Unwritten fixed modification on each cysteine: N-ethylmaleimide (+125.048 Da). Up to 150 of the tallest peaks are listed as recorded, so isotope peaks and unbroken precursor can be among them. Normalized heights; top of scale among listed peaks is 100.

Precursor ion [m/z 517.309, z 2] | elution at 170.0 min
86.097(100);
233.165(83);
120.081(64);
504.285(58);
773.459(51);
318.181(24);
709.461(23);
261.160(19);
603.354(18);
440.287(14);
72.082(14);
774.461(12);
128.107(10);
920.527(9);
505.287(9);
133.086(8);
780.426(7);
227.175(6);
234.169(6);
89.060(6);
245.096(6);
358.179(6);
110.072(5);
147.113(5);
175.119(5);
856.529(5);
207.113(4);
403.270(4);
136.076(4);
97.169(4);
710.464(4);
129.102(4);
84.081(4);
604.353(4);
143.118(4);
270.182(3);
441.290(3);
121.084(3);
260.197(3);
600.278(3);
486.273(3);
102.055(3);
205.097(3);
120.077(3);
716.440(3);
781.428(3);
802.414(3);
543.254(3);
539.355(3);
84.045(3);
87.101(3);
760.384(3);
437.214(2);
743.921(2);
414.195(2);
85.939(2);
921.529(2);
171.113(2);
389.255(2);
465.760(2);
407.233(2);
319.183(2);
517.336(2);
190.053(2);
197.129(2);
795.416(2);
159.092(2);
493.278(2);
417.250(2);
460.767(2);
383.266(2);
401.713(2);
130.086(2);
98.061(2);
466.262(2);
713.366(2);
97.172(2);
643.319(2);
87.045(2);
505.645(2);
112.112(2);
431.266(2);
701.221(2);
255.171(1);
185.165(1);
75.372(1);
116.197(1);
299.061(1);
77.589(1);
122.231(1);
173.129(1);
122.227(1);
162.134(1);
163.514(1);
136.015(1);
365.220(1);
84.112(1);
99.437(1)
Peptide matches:
  LFGLVPM(ox)LK [99%]
Calculated monoisotopic mass: 1032.6042 Da; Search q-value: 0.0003; Neutral mass: 1032.603 Da
Ion assignments: 72.082 imm V, 84.081 imm K-17, 86.097 imm L/I, 87.101 imm L/I iso1, 120.081 imm F, 121.084 imm F iso1, 129.102 y1-18, 130.086 y1-17, 143.118 GL-28 internal, 147.113 y1, 171.113 GL internal, 197.129 VP internal, 205.097 FG internal, 233.165 a2, 234.169 a2 iso1, 245.096 PM(ox) internal, 260.197 y2, 261.160 b2, 270.182 GLV internal, 318.181 b3, 319.183 b3 iso1, 358.179 PM(ox)L internal, 403.270 a4, 407.233 y3, 417.250 FGLV internal, 431.266 b4, 440.287 y4-64, 441.290 y4-64 iso1, 460.767 y8^2, 486.273 y4-18, 504.285 y4, 505.287 y4 iso1, 539.355 y5-64, 603.354 y5, 604.353 y5 iso1, 709.461 y7-64, 710.464 y7-64 iso1, 716.440 y6, 773.459 y7, 774.461 y7 iso1, 856.529 y8-64, 920.527 y8, 921.529 y8 iso1

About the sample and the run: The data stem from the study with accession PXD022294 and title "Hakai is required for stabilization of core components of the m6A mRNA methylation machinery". Species sampled: Drosophila melanogaster. Recorded for this sample: strain: S2R+; material: cells; genotype: control knockdown (lacZ dsRNA). The proteins were cleaved with trypsin. How were the spectra acquired? On Q Exactive Plus, using HCD.